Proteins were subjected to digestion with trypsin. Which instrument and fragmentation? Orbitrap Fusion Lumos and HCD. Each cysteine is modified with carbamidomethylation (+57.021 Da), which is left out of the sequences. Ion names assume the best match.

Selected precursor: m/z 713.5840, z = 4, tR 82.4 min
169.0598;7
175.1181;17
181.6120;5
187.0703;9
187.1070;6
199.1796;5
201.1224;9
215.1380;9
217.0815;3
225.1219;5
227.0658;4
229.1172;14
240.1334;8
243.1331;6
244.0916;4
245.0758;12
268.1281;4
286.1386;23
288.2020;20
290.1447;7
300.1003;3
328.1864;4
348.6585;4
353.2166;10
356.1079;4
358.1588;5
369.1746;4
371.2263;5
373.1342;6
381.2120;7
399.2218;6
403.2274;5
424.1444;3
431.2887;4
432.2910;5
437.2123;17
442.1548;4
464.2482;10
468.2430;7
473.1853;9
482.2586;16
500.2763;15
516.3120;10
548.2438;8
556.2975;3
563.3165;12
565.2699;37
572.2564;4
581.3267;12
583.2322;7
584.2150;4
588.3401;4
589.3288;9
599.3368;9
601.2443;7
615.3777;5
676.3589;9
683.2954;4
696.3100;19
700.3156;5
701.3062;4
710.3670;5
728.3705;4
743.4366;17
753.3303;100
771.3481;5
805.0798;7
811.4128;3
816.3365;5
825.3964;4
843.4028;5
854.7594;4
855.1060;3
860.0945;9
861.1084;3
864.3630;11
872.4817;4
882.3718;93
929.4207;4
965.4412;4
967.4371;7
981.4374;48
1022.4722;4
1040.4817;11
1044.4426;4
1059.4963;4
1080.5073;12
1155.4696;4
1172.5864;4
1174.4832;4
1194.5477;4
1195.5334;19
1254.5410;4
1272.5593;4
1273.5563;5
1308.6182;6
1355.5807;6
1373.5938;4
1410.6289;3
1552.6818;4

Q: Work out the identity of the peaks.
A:
mz,ion
169.06,b2-H2O
175.12,y1
187.07,b2
201.12,internal TV
215.14,internal IT
217.08,internal ED-CO
225.12,internal EL-H2O
227.07,internal ED-H2O
229.12,internal VE
243.13,internal EL
244.09,internal QD
245.08,internal ED
268.13,b3-H2O
286.14,b3
290.14,y2
328.19,internal LDV
348.66,y5²⁺
358.16,internal DEL
371.23,a4
373.13,internal QDE
381.21,b4-H2O
399.22,b4
437.21,y3
473.19,internal DELD
482.26,b5-H2O
548.24,y4-NH3
565.27,y4
581.33,b6-H2O
599.34,b6
696.31,y5
710.37,b7-H2O
753.33,y6
825.40,b8-H2O
843.40,b8
864.36,y7-H2O
882.37,y7
981.44,y8
1040.48,b11-H2O
1080.51,y9
1195.53,y10
1308.62,y11
1552.68,y13

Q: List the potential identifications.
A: EGVITVEDGTGLQDELDVVEGMQFDR (prob. 99%)

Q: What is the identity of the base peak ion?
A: The ion y6 accounts for m/z 753.3303: the last 6 residues (GMQFDR), charge 1+.

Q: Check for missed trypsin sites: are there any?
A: Zero missed sites.